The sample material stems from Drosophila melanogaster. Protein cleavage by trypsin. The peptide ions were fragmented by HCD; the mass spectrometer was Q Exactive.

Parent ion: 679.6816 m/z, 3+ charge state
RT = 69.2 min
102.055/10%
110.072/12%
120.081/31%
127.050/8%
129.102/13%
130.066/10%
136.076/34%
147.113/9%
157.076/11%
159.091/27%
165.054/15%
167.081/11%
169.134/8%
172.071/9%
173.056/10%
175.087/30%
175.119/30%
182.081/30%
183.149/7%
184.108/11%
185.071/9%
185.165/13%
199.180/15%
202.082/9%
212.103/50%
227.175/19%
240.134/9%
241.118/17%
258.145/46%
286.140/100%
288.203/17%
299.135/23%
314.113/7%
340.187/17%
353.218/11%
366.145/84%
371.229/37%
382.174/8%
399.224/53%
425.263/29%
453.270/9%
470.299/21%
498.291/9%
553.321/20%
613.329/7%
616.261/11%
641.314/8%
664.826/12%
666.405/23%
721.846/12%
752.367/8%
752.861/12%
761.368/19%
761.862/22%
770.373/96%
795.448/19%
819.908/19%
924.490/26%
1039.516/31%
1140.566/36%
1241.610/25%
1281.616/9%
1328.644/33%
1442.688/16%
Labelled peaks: y1 +R = 175.119; y2 +L = 288.203; y3 +H = 425.263; y4 +Q = 553.321; y5 +L = 666.405; y6 +E = 795.448; y7 +E = 924.490; y8 +D = 1039.516; y9 +T = 1140.566; y10 +T = 1241.610; y11 +S = 1328.644; y11^2 = 664.826; y12 +N = 1442.688; y12^2 = 721.846; y13^2 +P = 770.373; y14^2 +V = 819.908; b2 +N(+0.98)G = 173.056; b3 +L = 286.140; b4 +L = 399.224; b5 +V = 498.291; y13-H2O^2 = 761.368; y13-NH3^2 = 761.862; a3 = 258.145; a4 = 371.229; a5 = 470.299; int(PN-CO) = 184.108; int(LL-CO) = 199.180; int(NS) = 202.082; int(PN) = 212.103; int(LL) = 227.175; int(PNS) = 299.135; int(PNSTTD) = 616.261; imm. E = 102.055; imm. H = 110.072
Leading candidate: N(+0.98)GLLVPNSTTDEELQHLR, 95%
Monoisotopic mass: 2036.0174 Da
Precursor error: +2.7 ppm
Cleavages seen: 16 of 17
From protein: Eukaryotic translation initiation factor 6 (eIF6, P56538)